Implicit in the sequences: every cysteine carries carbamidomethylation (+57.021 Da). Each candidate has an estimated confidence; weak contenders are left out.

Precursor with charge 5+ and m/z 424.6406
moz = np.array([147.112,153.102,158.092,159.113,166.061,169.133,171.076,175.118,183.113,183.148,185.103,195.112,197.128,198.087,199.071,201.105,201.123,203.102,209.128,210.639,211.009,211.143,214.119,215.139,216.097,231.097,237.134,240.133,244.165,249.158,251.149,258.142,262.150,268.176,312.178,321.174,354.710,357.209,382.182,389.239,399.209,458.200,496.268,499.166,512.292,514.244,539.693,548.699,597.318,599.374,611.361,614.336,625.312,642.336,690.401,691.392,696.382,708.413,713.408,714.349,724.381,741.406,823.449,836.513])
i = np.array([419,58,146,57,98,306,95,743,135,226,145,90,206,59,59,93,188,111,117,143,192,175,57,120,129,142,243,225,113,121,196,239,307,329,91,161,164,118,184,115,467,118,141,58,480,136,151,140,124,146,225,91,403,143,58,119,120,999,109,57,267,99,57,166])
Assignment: KRPMEVVNTEVKPVIHSR
Posterior probability: 99%
Share of listed intensity explained: 60%
Fragment ions:
158.092: y1-NH3
169.133: int. PV-CO
175.118: y1
197.128: int. PV
198.087: int. NT-H2O
203.102: int. TE-CO
214.119: int. VN
216.097: int. NT
231.097: int. TE
251.149: int. IH
262.150: y2
268.176: b2-NH3
354.710: y6++
357.209: int. EVK
382.182: y3-NH3
399.209: y3
496.268: b4-NH3
512.292: y4
514.244: int. RPME
611.361: y5
625.312: b5-NH3
642.336: b5
690.401: y6-H2O
691.392: y6-NH3
708.413: y6
713.408: a6
724.381: b6-NH3
741.406: b6
823.449: b7-NH3
836.513: y7

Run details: Derived from Homo sapiens. Sample details: material: urinary exosomes. Digestion enzyme: trypsin. Frag. method: HCD.